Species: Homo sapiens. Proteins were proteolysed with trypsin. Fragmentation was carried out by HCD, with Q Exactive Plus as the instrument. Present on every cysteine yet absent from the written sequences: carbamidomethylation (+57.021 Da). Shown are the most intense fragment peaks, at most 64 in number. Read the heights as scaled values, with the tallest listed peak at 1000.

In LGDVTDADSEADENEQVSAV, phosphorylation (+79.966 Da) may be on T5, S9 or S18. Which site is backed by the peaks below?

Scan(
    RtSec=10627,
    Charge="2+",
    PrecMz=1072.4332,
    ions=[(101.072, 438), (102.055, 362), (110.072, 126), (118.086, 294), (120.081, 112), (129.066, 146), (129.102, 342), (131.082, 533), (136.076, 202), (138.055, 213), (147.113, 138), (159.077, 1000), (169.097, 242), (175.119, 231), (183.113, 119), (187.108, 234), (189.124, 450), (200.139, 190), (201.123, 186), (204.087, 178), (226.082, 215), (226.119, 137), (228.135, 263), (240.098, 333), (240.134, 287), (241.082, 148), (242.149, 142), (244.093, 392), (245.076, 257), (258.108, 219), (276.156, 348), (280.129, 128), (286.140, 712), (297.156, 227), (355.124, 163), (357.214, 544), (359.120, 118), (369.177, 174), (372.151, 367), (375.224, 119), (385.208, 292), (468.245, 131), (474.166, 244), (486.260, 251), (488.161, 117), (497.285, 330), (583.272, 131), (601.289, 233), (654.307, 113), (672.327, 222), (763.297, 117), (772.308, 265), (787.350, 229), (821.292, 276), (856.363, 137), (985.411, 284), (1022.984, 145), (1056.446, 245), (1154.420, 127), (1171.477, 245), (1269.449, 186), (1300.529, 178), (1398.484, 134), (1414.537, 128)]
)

Site: S9. Peptide: LGDVTDADS[Phospho]EADENEQVSAV. The ion evidence from b6 at 601.289, b7 at 672.327 and b8 at 787.350 matches a modified S9 and not a modification on T5. y3 at 276.156, b12 at 1269.449 and b13 at 1398.484 can be explained by S9 but not by S18.

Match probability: 0.99
Fragment ions: y1 +V 118.086 | y2 +A 189.124 | y3 +S 276.156 | y4 +V 375.224 | b3 +LGD 286.140 | b4 +V 385.208 | b5 +T 486.260 | b6 +D 601.289 | b7 +A 672.327 | b8 +D 787.350 | b11 +S[Phospho]EA 1154.420 | b12 +D 1269.449 | b13 +E 1398.484 | y4-H2O 357.214 | b5-H2O 468.245 | b6-H2O 583.272 | b7-H2O 654.307 | b9-H3PO4 856.363 | b10-H3PO4 985.411 | b11-H3PO4 1056.446 | b12-H3PO4 1171.477 | b13-H3PO4 1300.529 | int(DEN) 359.120 | int(NEQ) 372.151 | int(DENE) 488.161 | Imm-Q 101.072 | Imm-E 102.055